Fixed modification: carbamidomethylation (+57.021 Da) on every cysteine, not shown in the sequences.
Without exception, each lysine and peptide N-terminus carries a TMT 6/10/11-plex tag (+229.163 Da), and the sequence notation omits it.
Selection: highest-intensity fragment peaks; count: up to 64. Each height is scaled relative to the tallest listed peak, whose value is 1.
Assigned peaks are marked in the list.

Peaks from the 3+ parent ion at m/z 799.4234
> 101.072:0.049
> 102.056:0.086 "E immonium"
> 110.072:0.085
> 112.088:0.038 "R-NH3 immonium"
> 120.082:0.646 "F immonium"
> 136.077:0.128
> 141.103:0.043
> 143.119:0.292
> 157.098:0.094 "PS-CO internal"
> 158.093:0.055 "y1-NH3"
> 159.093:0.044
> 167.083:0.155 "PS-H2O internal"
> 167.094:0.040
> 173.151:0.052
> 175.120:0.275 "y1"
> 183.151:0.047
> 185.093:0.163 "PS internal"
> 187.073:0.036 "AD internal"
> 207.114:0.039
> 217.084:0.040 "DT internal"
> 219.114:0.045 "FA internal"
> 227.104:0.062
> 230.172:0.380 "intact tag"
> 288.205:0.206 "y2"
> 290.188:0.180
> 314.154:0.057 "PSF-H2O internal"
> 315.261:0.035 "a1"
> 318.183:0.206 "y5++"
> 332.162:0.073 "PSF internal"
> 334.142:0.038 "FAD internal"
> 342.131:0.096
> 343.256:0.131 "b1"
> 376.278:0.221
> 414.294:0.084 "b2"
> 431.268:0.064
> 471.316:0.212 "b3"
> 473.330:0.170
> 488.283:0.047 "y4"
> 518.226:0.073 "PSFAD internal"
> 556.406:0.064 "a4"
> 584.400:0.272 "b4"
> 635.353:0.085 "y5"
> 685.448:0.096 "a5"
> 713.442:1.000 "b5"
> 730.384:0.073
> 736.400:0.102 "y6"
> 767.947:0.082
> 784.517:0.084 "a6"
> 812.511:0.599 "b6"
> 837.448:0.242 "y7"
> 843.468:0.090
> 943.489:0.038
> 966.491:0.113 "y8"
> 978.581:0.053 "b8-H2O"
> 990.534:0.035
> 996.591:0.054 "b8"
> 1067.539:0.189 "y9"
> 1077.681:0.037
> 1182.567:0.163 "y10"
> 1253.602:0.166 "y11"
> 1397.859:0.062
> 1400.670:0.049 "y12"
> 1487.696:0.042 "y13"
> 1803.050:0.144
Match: LAGIEVPSFADTETTFAELR (confidence 0.99)
Formula: C105[13C]4H171N24[15N]O35; Monoisotopic mass: 2395.2474 Da; Mass error: +0.4 ppm; Explained intensity: 75%; Residues whose order the peaks leave open: A17-E18

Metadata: The sample originates from Cupriavidus necator H16. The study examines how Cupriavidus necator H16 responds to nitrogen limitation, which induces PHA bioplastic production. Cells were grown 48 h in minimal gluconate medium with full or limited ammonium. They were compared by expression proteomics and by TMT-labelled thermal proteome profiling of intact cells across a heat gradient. Sample details: strain: H16; material: cells. Peptides were produced with trypsin as the protease. Data acquired on Q Exactive. Note that fragments of known charge are reported as if singly charged.